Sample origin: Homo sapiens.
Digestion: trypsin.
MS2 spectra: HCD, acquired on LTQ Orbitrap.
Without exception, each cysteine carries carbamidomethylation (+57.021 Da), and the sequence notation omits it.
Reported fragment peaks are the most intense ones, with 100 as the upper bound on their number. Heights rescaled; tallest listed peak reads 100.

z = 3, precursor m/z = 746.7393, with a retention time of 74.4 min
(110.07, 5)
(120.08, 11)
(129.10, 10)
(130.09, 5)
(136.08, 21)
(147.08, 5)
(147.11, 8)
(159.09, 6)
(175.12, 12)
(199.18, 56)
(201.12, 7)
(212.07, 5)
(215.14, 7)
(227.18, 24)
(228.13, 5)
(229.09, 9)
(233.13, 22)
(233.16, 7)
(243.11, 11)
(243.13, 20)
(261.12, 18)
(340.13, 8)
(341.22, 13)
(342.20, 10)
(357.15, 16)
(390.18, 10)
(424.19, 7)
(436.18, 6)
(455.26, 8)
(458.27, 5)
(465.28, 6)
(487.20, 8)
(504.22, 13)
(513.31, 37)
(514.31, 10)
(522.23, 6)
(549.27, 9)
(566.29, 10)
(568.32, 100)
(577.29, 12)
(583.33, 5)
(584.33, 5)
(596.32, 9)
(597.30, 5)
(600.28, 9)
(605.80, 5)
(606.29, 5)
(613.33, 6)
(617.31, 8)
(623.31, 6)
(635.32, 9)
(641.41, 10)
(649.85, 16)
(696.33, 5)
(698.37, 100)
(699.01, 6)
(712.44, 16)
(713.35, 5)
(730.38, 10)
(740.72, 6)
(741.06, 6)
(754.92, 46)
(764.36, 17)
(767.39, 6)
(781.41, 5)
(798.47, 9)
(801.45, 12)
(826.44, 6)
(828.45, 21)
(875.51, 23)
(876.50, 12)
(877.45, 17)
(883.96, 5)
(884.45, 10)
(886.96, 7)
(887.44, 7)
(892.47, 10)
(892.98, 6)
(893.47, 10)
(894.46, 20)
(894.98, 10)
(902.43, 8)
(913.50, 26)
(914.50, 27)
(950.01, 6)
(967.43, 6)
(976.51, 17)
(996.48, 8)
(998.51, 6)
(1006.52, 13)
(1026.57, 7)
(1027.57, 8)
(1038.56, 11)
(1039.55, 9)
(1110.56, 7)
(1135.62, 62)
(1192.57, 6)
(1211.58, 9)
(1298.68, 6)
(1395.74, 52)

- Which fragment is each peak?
  175.12: y1 +R, 513.31: y5, 641.41: y6 +K, 712.44: y7 +A, 875.51: y8 +Y, 1135.62: y10 +PY, 568.32: y10++, 1298.68: y11 +Y, 649.85: y11++, 1395.74: y12 +P, 698.37: y12++, 754.92: y13++ +L, 828.45: y14++ +F, 1006.52: y17++ +NNQ, 227.18: b2 +LI, 341.22: b3 +N, 455.26: b4 +N, 730.38: b6 +QF, 883.96: y15-NH3++, 566.29: b5-NH3, 713.35: b6-NH3, 826.44: b7-NH3, 199.18: a2, 741.06: prec-NH3+++, 228.13: int(IN), 229.09: int(NN), 233.13: int(PY-CO), 243.11: int(NQ), 261.12: int(PY), 357.15: int(NNQ), 390.18: int(NQF), 424.19: int(YPY), 504.22: int(NNQF), 623.31: int(PYYAK), 120.08: immonium F, 136.08: immonium Y

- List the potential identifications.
  LINNQFLPYPYYAKPAAVR
Confidence: confident, 99%